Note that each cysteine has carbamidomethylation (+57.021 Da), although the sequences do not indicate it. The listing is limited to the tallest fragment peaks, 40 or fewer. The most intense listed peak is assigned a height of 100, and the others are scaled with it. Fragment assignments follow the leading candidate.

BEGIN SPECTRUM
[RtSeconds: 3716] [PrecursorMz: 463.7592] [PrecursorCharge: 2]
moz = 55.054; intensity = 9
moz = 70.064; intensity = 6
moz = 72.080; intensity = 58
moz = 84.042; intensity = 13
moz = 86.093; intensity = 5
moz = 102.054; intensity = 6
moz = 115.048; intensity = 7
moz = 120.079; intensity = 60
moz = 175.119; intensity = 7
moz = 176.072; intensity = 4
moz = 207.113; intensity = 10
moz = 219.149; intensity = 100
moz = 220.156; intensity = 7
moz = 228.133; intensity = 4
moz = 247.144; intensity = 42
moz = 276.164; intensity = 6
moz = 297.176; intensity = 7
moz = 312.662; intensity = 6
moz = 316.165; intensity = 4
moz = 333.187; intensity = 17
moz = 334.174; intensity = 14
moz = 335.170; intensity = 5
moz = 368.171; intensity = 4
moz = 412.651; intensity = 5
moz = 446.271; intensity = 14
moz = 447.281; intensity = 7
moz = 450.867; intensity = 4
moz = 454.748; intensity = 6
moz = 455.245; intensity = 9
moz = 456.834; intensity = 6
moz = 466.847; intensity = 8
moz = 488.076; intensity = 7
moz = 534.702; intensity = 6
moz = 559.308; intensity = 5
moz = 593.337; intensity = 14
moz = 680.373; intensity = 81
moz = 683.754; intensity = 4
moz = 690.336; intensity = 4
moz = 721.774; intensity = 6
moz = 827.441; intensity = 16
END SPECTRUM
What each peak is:
- 72.080: immonium V
- 120.079: immonium F
- 175.119: y(1)
- 219.149: a(2)
- 247.144: b(2)
- 276.164: y(2)
- 297.176: y(5)++
- 316.165: b(3)-H2O
- 333.187: y(3)
- 334.174: b(3)
- 446.271: y(4)
- 454.748: p-H2O++
- 455.245: p-NH3++
- 593.337: y(5)
- 680.373: y(6)
- 827.441: y(7)
Best match: VFSFIGTR
Confidence in the match: 0.99
Mods: none
Formula: C44H67N11O11
Calculated mass: 925.5022 Da
Mass error: +1.8 ppm
Explained intensity: 76%
Bond coverage: 7 of 7
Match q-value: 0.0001
Residues the ladder does not order: none

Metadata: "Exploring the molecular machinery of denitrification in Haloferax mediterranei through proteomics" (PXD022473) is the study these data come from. Origin (species): Haloferax mediterranei ATCC 33500. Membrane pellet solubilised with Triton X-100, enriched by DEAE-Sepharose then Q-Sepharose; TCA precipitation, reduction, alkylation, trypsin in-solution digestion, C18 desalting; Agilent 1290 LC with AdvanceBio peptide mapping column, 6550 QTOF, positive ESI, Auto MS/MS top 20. Sample details: strain: R-4 (ATCC 33500); material: membrane fraction (detergent micelles); genotype: wild type; treatment: anaerobic with 50 mM nitrate (denitrifying); time: 6 days anaerobic incubation; medium: 20% salt water with 0.5% yeast extract; extract: Triton X-100 solubilised membrane proteins; method: reversed-phase peptide LC, positive ESI QTOF, Auto MS/MS. Protease: trypsin. The spectra were recorded with CID fragmentation.